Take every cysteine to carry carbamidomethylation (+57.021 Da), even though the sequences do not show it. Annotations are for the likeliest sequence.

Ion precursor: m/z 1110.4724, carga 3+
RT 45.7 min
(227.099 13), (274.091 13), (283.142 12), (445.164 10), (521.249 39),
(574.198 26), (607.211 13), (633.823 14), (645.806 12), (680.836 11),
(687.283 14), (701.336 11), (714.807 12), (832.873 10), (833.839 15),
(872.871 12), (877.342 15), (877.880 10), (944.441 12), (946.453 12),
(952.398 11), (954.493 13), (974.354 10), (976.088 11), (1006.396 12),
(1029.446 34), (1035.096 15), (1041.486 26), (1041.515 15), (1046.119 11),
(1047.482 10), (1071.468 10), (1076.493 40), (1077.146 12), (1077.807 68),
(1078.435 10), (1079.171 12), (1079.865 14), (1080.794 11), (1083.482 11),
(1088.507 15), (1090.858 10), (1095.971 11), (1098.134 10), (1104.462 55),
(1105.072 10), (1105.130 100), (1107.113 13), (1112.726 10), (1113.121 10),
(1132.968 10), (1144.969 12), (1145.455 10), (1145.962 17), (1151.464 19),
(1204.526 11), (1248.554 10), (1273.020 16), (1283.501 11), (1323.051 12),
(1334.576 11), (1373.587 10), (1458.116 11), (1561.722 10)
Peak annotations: 1077.807 [prec-H3PO4(3+)], 1104.462 [prec-H2O(3+)], 521.249 [y8(2+)], 574.198 [b5], 1041.486 [y8], 1151.464 [y18(2+)], 687.283 [b6], 1144.969 [b19(2+)], 714.807 [y11(2+)], 944.441 [y7], 1095.971 [b19-H3PO4(2+)], 877.880 [b15-H2O(2+)]
Peptide call: EDDDVIVNKPHVS(+79.97)DEEEEEPPFYHHPF
Probability correct: 60%

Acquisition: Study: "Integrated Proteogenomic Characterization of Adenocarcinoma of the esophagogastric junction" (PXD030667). Biological source: Homo sapiens. The peptides come from proteins digested with trypsin. Which instrument? autoflex.